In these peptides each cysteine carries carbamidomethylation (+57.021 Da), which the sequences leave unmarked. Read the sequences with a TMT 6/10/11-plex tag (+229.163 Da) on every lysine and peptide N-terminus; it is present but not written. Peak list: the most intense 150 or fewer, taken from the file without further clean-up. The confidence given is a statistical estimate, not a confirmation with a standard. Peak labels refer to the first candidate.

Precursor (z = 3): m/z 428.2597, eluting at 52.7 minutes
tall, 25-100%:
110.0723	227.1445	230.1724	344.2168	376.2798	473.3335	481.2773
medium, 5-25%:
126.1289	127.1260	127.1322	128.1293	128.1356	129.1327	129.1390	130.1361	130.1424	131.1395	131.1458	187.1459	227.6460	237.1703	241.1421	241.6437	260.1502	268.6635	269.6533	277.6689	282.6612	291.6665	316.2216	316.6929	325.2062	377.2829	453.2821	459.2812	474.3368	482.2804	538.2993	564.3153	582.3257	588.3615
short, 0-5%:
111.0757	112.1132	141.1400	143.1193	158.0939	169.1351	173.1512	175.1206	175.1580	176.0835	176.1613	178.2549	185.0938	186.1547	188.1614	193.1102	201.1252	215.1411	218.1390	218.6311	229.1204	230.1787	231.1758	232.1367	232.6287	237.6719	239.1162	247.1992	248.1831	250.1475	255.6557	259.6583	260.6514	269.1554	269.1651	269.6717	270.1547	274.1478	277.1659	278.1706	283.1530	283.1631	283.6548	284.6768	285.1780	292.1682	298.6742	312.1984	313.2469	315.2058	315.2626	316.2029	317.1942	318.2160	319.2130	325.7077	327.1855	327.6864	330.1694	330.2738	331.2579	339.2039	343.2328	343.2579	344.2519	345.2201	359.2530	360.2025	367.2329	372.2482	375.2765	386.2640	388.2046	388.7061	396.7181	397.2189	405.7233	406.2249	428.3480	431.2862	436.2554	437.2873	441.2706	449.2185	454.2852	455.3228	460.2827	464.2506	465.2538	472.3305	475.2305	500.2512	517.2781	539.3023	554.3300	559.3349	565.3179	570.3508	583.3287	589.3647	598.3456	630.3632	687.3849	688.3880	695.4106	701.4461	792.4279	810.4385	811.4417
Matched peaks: y2 (473.3335), b1 (344.2168), y1 (376.2798), b2 (481.2773), intact tag (230.1724), imm H (110.0723), b2^2 (241.1421), b3-H2O^2 (282.6612), y2+i (474.3368), a2 (453.2821), reporter (129.1327), reporter (129.1390), reporter (128.1356), b3^2 (291.6665), reporter (131.1458), reporter (128.1293), y2^2 (237.1703), reporter (126.1289), reporter (127.1260), TL-CO internal (187.1459), reporter (127.1322), reporter (131.1395), reporter (130.1361), reporter (130.1424), a1 (316.2216), b2+i (482.2804), y3 (588.3615), y1+i (377.2829), b3-H2O (564.3153), b3 (582.3257), b2^2+i (241.6437), b2-NH3 (464.2506), b2-NH3^2 (232.6287), b3-NH3^2 (283.1530), b3-H2O^2+i (283.1631), b1+i (345.2201), b5-H2O^2 (396.7181), b3^2+i (292.1682), a2+i (454.2852), b5 (810.4385), TL internal (215.1411), b5^2 (405.7233), intact tag+i (231.1758), a3 (554.3300), y2^2+i (237.6719), b5-H2O^2+i (397.2189), y3-H2O (570.3508), b3+i (583.3287), y4 (701.4461), b3-NH3^2+i (283.6548), b3-H2O+i (565.3179), y3+i (589.3647), imm H+i (111.0757), b5+i (811.4417), LD internal (229.1204), y2-H2O (455.3228), y1-NH3 (359.2530), LD-CO internal (201.1252), b4-H2O^2 (339.2039), b2-H2O^2 (232.1367), b5-H2O (792.4279), HT internal (239.1162), TLD internal (330.1694), b2-NH3+i (465.2538), b5^2+i (406.2249), b4 (695.4106)
First choice: NHTLDPK (0.99)
PTMs: only the fixed ones | Bonds covered: 6 of 6 | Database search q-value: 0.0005

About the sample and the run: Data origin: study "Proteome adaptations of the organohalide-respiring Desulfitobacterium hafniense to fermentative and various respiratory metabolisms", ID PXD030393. Organism of origin: Desulfitobacterium hafniense DCB-2. Conditions of this sample: strain: DCB-2; material: cells; extract: OFF-Gel peptide fraction; fraction: 09. Digestion enzyme: trypsin. Mass spectrometer Orbitrap Fusion Lumos, fragmentation HCD.